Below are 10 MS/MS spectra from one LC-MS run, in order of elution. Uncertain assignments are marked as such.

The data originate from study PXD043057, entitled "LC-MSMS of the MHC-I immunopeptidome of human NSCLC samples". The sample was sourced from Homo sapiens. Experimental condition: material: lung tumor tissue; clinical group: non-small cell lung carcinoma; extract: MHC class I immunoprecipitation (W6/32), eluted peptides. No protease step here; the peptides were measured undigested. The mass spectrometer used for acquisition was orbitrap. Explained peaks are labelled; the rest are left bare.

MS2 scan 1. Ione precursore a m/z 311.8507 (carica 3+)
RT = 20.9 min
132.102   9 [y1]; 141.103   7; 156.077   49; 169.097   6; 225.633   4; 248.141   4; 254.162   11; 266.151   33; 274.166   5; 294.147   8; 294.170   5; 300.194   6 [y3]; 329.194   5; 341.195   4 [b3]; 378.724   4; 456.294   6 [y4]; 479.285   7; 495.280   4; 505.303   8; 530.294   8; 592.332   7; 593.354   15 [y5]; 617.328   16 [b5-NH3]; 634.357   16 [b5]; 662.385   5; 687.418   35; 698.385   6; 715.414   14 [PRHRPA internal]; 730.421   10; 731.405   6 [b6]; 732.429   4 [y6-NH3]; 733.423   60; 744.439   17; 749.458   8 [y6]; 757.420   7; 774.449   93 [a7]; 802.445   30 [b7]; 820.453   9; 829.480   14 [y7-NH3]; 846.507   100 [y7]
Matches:
#1 SPRHRPAL	confident, 99%
Calculated mass: 932.5304 Da
Explained intensity: 51%
Backbone bonds with an ion: 7 of 7
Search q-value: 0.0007
Neutral mass: 932.530 Da

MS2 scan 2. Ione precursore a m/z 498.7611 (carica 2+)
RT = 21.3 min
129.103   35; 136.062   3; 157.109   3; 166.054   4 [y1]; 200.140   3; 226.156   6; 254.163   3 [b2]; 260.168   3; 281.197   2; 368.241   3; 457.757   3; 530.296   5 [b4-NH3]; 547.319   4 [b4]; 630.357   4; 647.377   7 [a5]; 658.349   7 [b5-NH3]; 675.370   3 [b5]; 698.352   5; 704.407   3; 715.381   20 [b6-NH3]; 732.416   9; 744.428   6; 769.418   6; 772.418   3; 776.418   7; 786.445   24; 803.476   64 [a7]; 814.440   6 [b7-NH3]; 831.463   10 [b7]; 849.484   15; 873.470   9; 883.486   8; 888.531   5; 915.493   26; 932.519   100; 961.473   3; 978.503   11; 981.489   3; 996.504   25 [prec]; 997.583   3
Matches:
#1 RPRHQGVM[+15.9949]	fairly confident, 90%
Calculated mass: 995.5083 Da
Explained intensity: 34%
Backbone bonds with an ion: 4 of 7
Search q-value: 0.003
Neutral mass: 995.508 Da

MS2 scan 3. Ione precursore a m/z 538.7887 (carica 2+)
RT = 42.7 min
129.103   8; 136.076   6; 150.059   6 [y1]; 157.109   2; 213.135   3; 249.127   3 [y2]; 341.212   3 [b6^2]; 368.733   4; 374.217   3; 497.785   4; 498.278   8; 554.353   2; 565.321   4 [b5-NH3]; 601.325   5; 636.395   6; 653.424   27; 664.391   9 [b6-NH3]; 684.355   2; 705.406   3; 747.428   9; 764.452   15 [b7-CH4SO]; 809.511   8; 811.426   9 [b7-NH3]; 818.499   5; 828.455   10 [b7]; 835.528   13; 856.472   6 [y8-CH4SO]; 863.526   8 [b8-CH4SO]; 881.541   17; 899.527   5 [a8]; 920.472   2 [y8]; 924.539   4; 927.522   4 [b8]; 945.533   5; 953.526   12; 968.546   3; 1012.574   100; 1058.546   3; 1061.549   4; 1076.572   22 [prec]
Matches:
#1 RPRATVM[+15.9949]VM	fairly confident, 90%
Calculated mass: 1075.5631 Da
Explained intensity: 29%
Backbone bonds with an ion: 4 of 8
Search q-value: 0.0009
Neutral mass: 1075.563 Da

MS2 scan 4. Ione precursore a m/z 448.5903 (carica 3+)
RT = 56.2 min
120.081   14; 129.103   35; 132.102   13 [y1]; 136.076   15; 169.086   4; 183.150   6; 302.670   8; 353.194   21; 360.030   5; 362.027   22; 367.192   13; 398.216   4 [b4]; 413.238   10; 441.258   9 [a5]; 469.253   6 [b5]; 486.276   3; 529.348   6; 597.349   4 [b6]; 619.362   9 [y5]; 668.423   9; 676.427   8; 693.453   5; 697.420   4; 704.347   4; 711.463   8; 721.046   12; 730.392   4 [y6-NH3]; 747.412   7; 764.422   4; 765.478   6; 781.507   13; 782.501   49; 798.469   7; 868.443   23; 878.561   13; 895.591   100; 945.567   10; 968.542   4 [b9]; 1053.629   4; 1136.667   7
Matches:
#1 RPSGAKQSRLML	fairly confident, 90%
Calculated mass: 1342.7503 Da
Explained intensity: 11%
Backbone bonds with an ion: 6 of 11
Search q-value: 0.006
Neutral mass: 1342.749 Da

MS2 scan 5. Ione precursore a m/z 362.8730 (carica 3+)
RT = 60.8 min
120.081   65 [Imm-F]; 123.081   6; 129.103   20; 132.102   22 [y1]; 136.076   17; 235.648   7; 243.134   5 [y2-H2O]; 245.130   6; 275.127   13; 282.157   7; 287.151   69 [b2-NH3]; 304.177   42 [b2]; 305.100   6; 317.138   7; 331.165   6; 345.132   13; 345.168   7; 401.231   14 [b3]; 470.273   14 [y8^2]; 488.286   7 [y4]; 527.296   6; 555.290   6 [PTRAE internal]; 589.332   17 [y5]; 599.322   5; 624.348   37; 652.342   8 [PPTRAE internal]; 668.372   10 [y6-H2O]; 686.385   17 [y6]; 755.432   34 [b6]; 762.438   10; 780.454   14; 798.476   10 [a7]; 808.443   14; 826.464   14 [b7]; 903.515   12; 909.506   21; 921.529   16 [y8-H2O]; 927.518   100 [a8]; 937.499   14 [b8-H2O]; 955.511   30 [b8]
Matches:
#1 FRPPTRAEL	confident, 99%
Calculated mass: 1085.5982 Da
Explained intensity: 69%
Backbone bonds with an ion: 8 of 8
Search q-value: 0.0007
Neutral mass: 1085.597 Da

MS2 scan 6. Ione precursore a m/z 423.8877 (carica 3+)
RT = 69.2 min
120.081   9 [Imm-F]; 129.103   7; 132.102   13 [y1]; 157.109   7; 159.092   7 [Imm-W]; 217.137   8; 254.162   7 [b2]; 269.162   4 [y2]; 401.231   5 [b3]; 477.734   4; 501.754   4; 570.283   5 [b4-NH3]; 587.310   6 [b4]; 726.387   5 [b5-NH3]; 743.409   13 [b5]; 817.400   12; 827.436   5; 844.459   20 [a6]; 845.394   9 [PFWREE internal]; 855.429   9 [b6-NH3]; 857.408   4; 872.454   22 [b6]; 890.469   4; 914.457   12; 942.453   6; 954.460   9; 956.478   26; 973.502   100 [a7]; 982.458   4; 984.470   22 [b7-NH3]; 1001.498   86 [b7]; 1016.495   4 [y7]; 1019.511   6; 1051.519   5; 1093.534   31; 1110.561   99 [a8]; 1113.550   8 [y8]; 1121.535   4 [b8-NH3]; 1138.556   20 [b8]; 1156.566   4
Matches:
#1 RPFWREEHI	confident, 99%
Calculated mass: 1268.6414 Da
Explained intensity: 75%
Backbone bonds with an ion: 8 of 8
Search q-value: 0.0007
Neutral mass: 1268.641 Da

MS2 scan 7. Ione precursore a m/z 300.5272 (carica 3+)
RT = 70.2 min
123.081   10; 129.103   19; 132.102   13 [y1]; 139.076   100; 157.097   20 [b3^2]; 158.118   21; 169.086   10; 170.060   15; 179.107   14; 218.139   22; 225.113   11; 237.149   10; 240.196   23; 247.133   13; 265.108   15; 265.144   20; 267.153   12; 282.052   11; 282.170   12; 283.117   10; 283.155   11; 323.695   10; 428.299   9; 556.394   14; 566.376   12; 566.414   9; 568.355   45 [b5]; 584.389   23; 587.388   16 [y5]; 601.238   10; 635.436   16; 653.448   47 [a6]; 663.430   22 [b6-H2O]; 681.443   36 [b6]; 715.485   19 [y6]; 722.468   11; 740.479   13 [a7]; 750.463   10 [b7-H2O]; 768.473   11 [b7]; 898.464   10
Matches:
#1 SPKVRLSL	confident, 99%
Calculated mass: 898.5600 Da
Explained intensity: 34%
Backbone bonds with an ion: 5 of 7
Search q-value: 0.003
Neutral mass: 898.560 Da

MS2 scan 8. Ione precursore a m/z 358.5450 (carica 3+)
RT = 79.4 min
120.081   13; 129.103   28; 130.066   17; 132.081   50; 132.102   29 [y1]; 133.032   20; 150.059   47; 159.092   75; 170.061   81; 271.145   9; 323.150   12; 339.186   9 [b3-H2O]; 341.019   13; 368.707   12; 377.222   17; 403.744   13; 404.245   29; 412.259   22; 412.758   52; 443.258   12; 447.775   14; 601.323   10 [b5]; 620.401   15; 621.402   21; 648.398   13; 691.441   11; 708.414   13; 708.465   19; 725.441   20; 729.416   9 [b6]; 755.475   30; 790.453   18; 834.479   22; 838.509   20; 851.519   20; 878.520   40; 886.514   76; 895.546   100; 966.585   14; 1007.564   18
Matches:
#1 KPMMIKNVL	fairly confident, 85%
Calculated mass: 1072.6137 Da
Explained intensity: 5%
Backbone bonds with an ion: 3 of 8
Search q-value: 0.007
Neutral mass: 1072.613 Da

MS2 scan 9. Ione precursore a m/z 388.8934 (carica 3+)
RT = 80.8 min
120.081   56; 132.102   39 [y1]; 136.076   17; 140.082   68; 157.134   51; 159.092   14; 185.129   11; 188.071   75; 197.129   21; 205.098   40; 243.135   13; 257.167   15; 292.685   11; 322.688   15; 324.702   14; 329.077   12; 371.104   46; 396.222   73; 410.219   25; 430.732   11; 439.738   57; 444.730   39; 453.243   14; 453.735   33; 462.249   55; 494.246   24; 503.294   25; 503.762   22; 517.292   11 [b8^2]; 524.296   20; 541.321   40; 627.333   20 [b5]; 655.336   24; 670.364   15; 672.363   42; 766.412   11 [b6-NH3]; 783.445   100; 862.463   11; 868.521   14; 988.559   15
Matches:
#1 RPMELRHLL	tentative, 45%
#2 RPMLERIHL	doubtful, 15%
Neutral mass: 1163.658 Da

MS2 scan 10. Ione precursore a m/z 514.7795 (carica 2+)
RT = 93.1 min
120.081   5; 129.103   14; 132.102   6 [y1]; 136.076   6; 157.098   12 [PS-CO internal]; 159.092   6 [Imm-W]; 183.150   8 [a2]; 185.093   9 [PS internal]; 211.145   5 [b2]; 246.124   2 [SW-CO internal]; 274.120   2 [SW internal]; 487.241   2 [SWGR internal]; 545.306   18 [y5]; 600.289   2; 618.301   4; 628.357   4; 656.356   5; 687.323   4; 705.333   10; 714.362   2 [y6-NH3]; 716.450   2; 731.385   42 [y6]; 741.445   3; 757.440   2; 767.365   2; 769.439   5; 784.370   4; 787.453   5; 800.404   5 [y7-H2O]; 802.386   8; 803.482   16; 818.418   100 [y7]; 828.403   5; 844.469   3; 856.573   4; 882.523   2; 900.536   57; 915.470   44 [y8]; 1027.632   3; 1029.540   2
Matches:
#1 LPSWGRAEL	confident, 99%
Calculated mass: 1027.5451 Da
Explained intensity: 60%
Backbone bonds with an ion: 5 of 8
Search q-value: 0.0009
Neutral mass: 1027.544 Da